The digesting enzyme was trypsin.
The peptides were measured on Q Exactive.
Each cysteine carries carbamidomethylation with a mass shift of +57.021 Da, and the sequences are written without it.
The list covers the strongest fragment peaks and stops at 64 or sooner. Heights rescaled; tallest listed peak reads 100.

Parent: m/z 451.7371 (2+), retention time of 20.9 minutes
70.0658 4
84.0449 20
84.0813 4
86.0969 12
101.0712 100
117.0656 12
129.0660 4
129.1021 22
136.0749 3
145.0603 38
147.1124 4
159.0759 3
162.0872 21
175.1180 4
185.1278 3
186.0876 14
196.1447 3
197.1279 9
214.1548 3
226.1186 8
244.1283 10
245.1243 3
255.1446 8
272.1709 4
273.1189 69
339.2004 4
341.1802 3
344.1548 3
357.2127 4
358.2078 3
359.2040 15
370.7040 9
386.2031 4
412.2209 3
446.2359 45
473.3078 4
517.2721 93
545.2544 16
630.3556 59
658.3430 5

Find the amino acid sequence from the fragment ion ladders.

The neutral mass is 901.460 Da for the 2+ precursor at m/z 451.7371.

Starting from water plus a proton (19.018), the y series reads from the C-terminus:
y1 175.1180: +156.1002 = R
y2 272.1709: +97.0529 = P
y3 359.2040: +87.0331 = S
y4 446.2359: +87.0319 = S
y5 517.2721: +71.0362 = A
y6 630.3556: +113.0835 = L/I
MH+ exceeds the last y ion by 272.11, corresponding to a stretch that the mass alone does not identify

Starting from a proton (1.007), the b series reads from the N-terminus:
b2 145.0603: +144.0530 = a gap that fits G + S (order open)
b3 273.1189: +128.0586 = Q
b4 386.2031: +113.0842 = L/I

So far the sequence reads [gap 144.0530]QLASSPR, with masses in place of the unread parts. Read L as L or I.

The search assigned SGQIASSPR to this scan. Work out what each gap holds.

144.0530 = SG (calculated 144.053)
Peptide mass: 901.462 Da (calculated).

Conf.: confident, 99%
Assigned peaks: 70.0658 imm P, 84.0449 imm Q-NH3, 86.0969 imm L/I, 101.0712 imm Q, 117.0656 a2, 145.0603 b2, 159.0759 int. AS, 175.1180 y1, 185.1278 int. IA, 186.0876 int. GQ, 245.1243 a3, 255.1446 y2-NH3, 272.1709 y2, 273.1189 b3, 358.2078 a4, 359.2040 y3, 370.7040 y7-H2O++, 386.2031 b4, 446.2359 y4, 517.2721 y5, 630.3556 y6